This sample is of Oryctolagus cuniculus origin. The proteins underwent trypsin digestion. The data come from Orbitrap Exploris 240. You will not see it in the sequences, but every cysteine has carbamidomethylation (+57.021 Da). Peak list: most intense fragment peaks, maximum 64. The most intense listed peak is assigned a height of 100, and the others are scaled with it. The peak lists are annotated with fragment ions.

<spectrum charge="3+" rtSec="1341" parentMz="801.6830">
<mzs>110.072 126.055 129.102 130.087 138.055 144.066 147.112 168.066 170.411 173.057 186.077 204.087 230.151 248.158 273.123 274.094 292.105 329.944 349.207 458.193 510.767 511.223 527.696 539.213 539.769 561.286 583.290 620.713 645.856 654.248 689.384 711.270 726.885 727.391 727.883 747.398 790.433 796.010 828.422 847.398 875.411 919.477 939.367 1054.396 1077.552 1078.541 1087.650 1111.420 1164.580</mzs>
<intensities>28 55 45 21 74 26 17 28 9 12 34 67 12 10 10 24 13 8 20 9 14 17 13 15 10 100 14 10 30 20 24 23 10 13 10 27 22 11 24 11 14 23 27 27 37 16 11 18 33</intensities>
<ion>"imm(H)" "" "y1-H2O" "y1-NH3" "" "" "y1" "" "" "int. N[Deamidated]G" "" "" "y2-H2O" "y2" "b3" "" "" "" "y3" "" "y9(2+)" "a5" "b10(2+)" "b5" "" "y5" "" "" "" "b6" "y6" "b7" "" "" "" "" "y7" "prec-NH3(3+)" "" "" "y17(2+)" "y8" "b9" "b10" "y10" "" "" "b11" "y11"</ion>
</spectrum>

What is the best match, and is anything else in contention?
ANSEHN[Deamidated]GPMDGQSGTETKPDTTK, very likely; else AN[Deamidated]SEHNGPMDGQSGTETKPDTTK, long shot

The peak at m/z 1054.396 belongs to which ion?
m/z 1054.396, ion b10, the first 10 residues (ANSEHNGPMD), charge 1+.

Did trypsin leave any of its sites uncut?
None.

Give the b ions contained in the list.
b3, b5, b6, b7, b9, b10 and b11.